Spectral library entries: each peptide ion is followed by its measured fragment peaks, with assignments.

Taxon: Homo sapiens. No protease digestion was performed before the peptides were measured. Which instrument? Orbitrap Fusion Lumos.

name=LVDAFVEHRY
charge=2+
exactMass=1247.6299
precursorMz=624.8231
mass | I | assignment
:--- | :--- | :---
101.071 | 2.0 | 
102.056 | 4.0 | imm. E
110.072 | 4.3 | imm. H
120.081 | 10.5 | imm. F
129.103 | 24.8 | 
136.076 | 6.1 | imm. Y
178.151 | 11.8 | 
182.082 | 3.2 | y1
185.165 | 21.1 | a2
199.181 | 3.5 | 
201.124 | 2.2 | 
213.160 | 7.1 | b2
215.140 | 3.1 | 
243.135 | 2.1 | 
243.155 | 2.1 | 
328.188 | 12.5 | b3
334.141 | 3.1 | int DAF
338.183 | 2.9 | y2
399.225 | 4.5 | b4
425.715 | 3.2 | y6++
475.243 | 11.2 | y3
522.190 | 2.0 | 
543.293 | 2.5 | 
546.293 | 2.2 | b5
582.336 | 2.5 | 
604.286 | 14.0 | y4
607.229 | 3.1 | 
607.264 | 2.6 | 
615.685 | 2.7 | 
618.160 | 3.0 | 
618.961 | 2.7 | 
621.865 | 4.2 | 
630.855 | 2.8 | 
643.180 | 2.7 | 
678.379 | 3.2 | 
703.355 | 24.2 | y5
725.719 | 3.2 | 
725.781 | 2.9 | 
734.074 | 3.3 | 
815.588 | 2.0 | 
816.149 | 2.7 | 
819.062 | 2.5 | 
824.154 | 1.9 | 
825.473 | 1.9 | 
827.019 | 2.1 | 
832.564 | 2.8 | 
833.594 | 2.2 | 
837.314 | 2.3 | 
846.796 | 2.0 | 
850.423 | 28.7 | y6
853.486 | 2.1 | 
854.351 | 2.3 | 
866.009 | 2.0 | 
872.461 | 1.9 | 
877.484 | 3.0 | 
877.674 | 1.9 | 
921.461 | 22.7 | y7
968.546 | 2.2 | 
987.414 | 6.5 | 
1019.463 | 3.1 | y8-NH3
1036.488 | 100.0 | y8
1135.557 | 21.8 | y9
1144.549 | 6.3 | 
1248.640 | 45.1 | precursor
//
Confidence: very strong, 99%